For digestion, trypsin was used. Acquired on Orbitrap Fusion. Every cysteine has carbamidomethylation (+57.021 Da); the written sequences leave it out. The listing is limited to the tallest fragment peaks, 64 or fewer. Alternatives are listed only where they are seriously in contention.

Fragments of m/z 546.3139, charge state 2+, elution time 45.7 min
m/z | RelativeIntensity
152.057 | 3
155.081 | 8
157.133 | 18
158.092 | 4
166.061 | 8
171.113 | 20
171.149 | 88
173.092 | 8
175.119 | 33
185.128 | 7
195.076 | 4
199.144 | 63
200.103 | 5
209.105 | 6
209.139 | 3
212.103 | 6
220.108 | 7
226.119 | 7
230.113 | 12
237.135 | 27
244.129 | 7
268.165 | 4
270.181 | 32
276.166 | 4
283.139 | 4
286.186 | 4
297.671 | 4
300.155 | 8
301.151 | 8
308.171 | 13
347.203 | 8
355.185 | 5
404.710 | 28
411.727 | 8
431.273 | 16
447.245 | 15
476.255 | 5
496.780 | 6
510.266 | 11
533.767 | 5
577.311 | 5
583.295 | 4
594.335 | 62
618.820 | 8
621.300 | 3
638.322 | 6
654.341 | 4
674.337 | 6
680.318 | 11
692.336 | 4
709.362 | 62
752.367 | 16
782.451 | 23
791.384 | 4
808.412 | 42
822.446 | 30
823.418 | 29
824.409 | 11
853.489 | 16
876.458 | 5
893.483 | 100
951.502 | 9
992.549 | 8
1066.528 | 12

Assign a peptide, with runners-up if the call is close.
VVAIDYGAKR [99%]

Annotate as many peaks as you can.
{"175.12": "y(1)", "431.27": "y(4)", "594.34": "y(5)", "297.67": "y(5) 2+", "709.36": "y(6)", "355.19": "y(6) 2+", "822.45": "y(7)", "411.73": "y(7) 2+", "893.48": "y(8)", "447.25": "y(8) 2+", "992.55": "y(9)", "496.78": "y(9) 2+", "199.14": "b(2)", "270.18": "b(3)", "158.09": "y(1)-NH3", "286.19": "y(2)-NH3", "577.31": "y(5)-NH3", "692.34": "y(6)-NH3", "876.46": "y(8)-NH3", "171.15": "a(2)", "157.13": "internal AI-CO", "185.13": "internal AI", "300.16": "internal AID"}
Another precursor seems to contribute: VATQAVDKANQYATR (3+), giving b(2) 171.11, y(2) 276.17, y(3) 347.20, y(4) 510.27, y(5) 638.32, y(6) 752.37, y(8) 951.50, y(9) 1066.53